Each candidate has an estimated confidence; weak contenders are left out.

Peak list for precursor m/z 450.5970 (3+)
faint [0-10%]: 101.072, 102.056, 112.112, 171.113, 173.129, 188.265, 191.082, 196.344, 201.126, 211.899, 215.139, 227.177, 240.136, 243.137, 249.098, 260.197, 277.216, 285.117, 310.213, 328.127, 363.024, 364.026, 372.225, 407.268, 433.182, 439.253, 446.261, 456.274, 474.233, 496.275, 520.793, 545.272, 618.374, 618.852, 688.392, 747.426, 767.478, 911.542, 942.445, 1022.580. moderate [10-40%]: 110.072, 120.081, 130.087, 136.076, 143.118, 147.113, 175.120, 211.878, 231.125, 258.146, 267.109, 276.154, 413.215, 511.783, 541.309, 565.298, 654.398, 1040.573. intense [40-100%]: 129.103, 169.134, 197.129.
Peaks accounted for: 147.113 (y1 +K), 276.154 (y2 +E), 413.215 (y3 +H), 541.309 (y4 +K), 654.398 (y5 +L), 767.478 (y6 +I), 911.542 (y8 +GS), 456.274 (y8 2+), 1040.573 (y9 +E), 520.793 (y9 2+), 197.129 (b2 +[Delta:H(2)C(2)]-IG), 310.213 (b3 +I), 439.253 (b4 +E), 496.275 (b5 +G), 129.103 (y1-H2O), 130.087 (y1-NH3), 258.146 (y2-H2O), 1022.580 (y9-H2O), 511.783 (y9-H2O 2+), 565.298 (b6-H2O), 112.112 (a1), 169.134 (a2), 143.118 (internal GI-CO), 171.113 (internal GI), 173.129 (internal SI-CO), 201.126 (internal SI), 215.139 (internal IE-CO), 227.177 (internal IL), 243.137 (internal IE), 249.098 (internal HE-H2O), 267.109 (internal HE), 102.056 (immonium E), 110.072 (immonium H)
Leading candidate: [Delta:H(2)C(2)]-IGIEGSILKHEK, fairly confident
Mods: an acetaldehyde adduct on the N-terminus
Monoisotopic mass: 1348.7715 Da
Precursor mass error: -1.7 ppm
Bond coverage: 10 of 11
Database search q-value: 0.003
From protein: Acetate kinase (ackA, Q18B36)
Location: 34-45

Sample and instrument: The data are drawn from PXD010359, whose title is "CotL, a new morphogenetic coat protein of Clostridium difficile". Derived from Clostridioides difficile 630. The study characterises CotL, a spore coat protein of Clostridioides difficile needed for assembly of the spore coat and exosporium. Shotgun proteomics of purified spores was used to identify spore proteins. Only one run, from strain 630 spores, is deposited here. Sample details: strain: 630; material: spores; extract: total spore proteins, urea 8 M. Proteolysis was carried out with trypsin. Spectra were recorded on Q Exactive HF using HCD fragmentation.